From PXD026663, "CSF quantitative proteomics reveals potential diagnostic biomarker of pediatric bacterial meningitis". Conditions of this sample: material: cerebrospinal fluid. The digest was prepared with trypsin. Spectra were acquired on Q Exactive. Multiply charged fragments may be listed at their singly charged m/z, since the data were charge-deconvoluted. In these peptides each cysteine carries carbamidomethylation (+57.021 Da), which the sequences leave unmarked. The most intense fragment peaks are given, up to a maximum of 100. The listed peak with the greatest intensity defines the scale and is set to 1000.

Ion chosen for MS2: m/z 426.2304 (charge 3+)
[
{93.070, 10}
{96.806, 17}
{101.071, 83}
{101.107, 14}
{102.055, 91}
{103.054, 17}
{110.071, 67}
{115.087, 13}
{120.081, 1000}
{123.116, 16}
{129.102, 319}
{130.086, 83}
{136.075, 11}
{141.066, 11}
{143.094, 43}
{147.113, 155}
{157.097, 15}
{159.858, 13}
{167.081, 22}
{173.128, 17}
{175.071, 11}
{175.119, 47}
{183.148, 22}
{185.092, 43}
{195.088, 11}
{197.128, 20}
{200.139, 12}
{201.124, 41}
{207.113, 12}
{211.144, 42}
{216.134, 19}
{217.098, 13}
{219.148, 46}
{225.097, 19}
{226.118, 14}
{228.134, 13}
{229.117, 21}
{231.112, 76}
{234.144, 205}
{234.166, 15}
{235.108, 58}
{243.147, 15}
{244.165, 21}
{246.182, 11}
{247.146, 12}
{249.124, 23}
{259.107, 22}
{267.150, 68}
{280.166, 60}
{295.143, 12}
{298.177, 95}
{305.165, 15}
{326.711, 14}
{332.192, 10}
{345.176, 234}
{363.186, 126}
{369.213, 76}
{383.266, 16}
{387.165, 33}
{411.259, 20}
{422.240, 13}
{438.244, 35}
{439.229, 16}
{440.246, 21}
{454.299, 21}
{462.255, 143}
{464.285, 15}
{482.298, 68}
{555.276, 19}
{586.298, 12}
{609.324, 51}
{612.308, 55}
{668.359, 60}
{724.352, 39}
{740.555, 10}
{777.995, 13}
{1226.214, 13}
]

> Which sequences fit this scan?
LPSLAADFVESK, 99%

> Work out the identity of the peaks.
147.11: y1
234.14: y2
363.19: y3
462.26: y4
609.32: y5
305.17: y5²⁺
724.35: y6
211.14: b2
298.18: b3
411.26: b4
482.30: b5
668.36: b7
129.10: y1-H2O
130.09: y1-NH3
216.13: y2-H2O
345.18: y3-H2O
280.17: b3-H2O
464.29: b5-H2O
183.15: a2
383.27: a4
454.30: a5
157.10: internal PS-CO
167.08: internal PS-H2O
173.13: internal SL-CO
185.09: internal PS
201.12: internal SL
219.15: internal FV-CO
229.12: internal VE
247.15: internal FV
369.21: internal PSLA
555.28: internal PSLAAD
101.11: Imm-K
102.06: Imm-E
120.08: Imm-F

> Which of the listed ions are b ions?
b2, b3, b4, b5 and b7.

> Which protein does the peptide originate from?
Albumin (ALB, P02768), residues 326 to 337.

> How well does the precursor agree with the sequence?
That is an error of -1.3 ppm, since the calculated m/z is 426.2310.

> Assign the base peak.
m/z 120.081 corresponds to Imm-F, i.e. the immonium ion of phenylalanine.